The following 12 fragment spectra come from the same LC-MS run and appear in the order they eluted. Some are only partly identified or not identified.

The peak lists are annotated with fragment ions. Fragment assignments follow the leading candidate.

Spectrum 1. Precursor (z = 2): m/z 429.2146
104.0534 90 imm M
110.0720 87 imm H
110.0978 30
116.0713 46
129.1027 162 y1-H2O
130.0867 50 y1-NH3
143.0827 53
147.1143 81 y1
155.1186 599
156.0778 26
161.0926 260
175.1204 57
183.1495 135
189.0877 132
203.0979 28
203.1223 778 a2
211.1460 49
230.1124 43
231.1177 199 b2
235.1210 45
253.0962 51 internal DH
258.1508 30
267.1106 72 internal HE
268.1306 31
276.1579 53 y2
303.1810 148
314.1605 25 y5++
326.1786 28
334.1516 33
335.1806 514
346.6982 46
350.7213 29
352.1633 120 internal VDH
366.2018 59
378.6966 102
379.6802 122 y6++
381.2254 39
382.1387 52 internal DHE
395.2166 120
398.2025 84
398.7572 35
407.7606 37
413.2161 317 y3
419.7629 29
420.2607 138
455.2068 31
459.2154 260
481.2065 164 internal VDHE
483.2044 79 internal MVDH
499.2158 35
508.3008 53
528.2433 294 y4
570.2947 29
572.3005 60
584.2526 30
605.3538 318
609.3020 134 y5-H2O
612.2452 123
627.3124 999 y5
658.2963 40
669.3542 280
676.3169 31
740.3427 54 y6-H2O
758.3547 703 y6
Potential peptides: {"VMVDHEK": 0.95}

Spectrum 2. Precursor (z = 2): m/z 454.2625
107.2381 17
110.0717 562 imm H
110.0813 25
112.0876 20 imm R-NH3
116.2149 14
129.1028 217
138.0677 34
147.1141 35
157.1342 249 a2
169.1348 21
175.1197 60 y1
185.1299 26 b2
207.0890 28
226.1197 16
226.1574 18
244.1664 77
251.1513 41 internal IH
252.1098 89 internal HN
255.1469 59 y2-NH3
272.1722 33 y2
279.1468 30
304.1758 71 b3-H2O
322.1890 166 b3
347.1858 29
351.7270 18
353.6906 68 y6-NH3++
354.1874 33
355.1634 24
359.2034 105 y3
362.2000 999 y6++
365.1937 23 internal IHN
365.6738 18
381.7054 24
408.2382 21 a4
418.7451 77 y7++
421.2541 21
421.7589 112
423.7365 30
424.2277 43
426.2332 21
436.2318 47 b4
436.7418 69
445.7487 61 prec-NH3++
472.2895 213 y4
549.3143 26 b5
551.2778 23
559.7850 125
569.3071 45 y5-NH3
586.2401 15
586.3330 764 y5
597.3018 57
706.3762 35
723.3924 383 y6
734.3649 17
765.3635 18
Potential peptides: {"AIHNLSPR": 0.98}

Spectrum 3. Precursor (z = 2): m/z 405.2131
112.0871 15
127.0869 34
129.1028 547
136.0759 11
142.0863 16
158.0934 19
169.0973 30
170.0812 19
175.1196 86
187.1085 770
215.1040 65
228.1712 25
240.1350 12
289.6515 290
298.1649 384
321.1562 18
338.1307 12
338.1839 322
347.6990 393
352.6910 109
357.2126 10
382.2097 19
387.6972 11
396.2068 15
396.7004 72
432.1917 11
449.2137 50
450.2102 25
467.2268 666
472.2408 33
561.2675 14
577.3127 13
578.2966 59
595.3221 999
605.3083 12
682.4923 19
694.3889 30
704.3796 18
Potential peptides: no confident match

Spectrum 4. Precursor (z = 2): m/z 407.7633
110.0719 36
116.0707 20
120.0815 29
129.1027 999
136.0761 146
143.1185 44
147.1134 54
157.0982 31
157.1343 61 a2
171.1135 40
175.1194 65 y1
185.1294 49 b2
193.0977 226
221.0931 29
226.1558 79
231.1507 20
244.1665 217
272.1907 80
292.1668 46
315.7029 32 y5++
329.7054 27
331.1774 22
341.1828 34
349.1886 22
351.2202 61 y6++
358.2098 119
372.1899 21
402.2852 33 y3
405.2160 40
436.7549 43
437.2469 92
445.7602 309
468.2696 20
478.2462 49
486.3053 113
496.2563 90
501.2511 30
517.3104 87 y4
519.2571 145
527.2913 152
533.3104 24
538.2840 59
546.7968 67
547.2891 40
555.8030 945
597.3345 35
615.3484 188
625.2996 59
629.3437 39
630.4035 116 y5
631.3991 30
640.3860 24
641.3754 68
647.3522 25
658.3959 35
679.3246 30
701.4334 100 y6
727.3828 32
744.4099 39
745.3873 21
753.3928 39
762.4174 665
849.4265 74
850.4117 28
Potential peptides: {"IAIDKVR": 0.70, "none of these": 0.30}
Further peaks fit a co-eluting peptide: LGYKFEKNPK (3+, m/z 408.57): y1 (147.1134); b2 (171.1135); y2 (244.1665); y3 (358.2098); y4 (486.3053); y5 (615.3484); y6 (762.4174)

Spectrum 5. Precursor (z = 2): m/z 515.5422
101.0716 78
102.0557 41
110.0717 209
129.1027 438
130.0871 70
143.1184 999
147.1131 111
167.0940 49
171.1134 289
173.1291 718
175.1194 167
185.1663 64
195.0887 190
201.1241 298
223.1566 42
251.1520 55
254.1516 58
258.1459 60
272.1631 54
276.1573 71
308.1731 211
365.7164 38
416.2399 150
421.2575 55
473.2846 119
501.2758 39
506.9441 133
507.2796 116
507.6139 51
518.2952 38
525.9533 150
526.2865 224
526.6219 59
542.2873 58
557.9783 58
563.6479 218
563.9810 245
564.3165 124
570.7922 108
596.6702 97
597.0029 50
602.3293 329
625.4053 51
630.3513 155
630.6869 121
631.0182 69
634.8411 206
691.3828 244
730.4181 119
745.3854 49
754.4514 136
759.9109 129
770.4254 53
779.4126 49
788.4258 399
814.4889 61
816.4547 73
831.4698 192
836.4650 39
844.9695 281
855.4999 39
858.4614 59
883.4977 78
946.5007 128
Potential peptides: not identified

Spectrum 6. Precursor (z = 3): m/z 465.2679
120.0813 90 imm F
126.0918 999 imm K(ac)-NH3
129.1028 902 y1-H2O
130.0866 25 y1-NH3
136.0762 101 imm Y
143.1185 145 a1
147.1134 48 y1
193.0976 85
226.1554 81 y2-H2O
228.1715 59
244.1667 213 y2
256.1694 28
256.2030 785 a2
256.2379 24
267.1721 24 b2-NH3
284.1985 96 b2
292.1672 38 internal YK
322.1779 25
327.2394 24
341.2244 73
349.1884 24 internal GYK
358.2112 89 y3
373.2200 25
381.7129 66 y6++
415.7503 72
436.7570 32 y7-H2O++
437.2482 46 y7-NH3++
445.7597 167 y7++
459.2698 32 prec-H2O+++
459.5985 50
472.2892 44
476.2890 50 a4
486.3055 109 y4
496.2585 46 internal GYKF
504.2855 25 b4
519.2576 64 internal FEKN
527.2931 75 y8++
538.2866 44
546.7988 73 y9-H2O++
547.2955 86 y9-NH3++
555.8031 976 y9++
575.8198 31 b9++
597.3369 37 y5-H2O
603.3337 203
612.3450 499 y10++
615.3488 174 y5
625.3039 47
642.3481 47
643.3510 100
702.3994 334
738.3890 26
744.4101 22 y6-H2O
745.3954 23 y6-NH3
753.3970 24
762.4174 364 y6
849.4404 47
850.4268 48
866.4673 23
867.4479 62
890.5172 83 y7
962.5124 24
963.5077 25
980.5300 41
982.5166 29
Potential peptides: {"K(+42.01)LGYKFEKNPK": 0.99}

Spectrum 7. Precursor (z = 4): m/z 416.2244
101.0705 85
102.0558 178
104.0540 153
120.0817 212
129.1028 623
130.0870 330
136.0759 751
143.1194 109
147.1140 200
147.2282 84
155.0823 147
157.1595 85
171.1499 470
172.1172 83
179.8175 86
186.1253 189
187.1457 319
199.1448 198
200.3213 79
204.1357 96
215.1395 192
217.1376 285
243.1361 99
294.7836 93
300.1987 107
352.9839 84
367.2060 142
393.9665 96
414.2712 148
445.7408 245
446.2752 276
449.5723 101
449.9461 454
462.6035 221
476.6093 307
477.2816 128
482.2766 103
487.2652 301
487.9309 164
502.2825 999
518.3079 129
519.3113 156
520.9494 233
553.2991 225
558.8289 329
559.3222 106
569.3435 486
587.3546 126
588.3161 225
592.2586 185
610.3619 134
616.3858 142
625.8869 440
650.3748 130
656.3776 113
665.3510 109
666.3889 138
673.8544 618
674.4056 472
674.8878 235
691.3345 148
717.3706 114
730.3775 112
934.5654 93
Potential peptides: no reliable match

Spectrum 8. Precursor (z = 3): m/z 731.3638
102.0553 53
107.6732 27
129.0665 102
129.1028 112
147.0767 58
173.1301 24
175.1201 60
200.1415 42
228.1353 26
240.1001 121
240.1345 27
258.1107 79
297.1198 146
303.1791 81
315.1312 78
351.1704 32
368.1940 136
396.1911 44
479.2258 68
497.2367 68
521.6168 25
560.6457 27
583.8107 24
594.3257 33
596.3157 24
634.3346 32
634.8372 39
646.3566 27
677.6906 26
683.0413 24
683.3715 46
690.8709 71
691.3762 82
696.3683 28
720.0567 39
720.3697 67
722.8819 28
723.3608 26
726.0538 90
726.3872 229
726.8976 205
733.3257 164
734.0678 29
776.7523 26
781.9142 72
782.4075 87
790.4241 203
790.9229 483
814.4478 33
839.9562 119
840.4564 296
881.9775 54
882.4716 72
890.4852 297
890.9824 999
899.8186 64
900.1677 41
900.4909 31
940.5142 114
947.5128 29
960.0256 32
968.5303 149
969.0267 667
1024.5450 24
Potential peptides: no peptide assigned

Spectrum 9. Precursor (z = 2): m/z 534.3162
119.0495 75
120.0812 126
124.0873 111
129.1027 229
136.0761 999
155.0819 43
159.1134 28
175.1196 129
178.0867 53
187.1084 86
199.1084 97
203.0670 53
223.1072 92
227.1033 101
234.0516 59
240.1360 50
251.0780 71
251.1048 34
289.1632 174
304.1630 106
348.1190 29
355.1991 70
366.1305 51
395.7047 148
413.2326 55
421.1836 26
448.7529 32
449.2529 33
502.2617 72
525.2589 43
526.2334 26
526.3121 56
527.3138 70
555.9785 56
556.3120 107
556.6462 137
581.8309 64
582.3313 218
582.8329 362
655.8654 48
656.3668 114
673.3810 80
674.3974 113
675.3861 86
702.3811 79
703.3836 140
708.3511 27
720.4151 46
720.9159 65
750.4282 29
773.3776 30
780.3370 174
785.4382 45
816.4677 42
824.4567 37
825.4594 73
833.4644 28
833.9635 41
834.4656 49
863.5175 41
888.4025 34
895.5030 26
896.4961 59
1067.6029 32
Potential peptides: not identified

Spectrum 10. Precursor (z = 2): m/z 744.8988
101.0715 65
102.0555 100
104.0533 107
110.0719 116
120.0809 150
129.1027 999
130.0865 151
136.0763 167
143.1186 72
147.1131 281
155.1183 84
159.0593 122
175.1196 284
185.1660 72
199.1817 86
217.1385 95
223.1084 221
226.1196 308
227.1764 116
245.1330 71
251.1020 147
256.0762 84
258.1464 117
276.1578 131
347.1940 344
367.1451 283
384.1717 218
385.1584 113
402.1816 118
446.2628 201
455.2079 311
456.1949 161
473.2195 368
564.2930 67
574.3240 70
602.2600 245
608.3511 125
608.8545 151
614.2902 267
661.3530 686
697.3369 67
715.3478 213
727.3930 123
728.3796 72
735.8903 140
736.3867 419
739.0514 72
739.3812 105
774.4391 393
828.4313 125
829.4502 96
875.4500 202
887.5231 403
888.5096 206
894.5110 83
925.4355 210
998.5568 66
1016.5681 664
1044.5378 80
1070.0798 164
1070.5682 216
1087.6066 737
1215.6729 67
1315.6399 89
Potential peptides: unidentified

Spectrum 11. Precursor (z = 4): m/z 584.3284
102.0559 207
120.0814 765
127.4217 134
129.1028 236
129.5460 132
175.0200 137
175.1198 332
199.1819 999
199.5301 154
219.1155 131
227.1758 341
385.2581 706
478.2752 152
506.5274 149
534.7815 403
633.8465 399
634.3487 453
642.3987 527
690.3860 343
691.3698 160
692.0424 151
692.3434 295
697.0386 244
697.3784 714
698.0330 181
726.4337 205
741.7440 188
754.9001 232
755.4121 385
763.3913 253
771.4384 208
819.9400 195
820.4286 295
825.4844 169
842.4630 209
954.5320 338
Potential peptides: unidentified

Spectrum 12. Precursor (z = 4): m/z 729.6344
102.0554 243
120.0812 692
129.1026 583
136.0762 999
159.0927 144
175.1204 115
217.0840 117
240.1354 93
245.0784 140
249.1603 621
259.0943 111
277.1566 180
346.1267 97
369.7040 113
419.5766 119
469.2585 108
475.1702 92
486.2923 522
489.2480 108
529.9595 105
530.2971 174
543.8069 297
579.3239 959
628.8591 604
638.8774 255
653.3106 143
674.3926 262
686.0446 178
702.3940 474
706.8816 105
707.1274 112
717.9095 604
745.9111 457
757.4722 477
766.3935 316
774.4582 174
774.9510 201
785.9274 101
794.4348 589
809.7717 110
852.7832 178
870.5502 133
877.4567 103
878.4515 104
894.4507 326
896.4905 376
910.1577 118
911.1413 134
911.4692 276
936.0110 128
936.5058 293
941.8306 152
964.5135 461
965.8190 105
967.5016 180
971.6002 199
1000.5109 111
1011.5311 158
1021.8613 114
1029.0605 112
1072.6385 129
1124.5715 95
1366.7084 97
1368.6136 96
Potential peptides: no peptide assigned

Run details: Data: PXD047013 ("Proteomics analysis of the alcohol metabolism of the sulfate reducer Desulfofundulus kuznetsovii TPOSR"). The sample is from Desulfofundulus sp. TPOSR. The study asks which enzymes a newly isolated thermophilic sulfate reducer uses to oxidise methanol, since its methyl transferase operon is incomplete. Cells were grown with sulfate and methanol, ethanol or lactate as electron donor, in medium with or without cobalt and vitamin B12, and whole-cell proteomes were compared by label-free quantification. Sample details: strain: TPOSR (DSM 110707); genome: GCF_011393055.1; material: cells; treatment: lactate (20 mM) as electron donor; time: mid-exponential phase. The enzyme used for digestion was trypsin. The instrument in this experiment was Orbitrap Exploris 480; ions were fragmented by HCD.